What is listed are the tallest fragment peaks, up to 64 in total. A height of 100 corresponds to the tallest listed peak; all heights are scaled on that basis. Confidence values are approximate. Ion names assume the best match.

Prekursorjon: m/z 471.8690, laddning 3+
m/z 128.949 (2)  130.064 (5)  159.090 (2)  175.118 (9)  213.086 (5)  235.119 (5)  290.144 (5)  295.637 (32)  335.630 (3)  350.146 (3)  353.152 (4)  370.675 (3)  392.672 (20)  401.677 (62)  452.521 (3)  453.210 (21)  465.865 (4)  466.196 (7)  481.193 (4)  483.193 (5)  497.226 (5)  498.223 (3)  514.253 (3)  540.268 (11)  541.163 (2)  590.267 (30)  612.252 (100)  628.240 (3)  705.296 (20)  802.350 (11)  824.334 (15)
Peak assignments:
- y1, 175.118
- y2, 290.144
- y3, 453.210
- y4, 590.267
- y4++, 295.637
- y5, 705.296
- y5++, 353.152
- y6, 802.350
- y6++, 401.677
- b4, 497.226
- b5, 612.252
- b7, 824.334
- b8++, 481.193
- y6-H2O++, 392.672
- precursor-H2O+++, 465.865
- precursor-NH3+++, 466.196
- internal DP, 213.086
- internal PDH, 350.146
- internal PDHYD, 628.240
- immonium W, 159.090
Interpretation: RN(-nh3)GWDPDHYDR
Estimated confidence: moderate

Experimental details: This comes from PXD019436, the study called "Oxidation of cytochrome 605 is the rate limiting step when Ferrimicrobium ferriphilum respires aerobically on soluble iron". Sample: Ferrimicrobium acidiphilum DSM 19497. The sample: strain: DSM 19497; material: cells. Protease: trypsin. Recorded with HCD fragmentation (instrument: Orbitrap Fusion).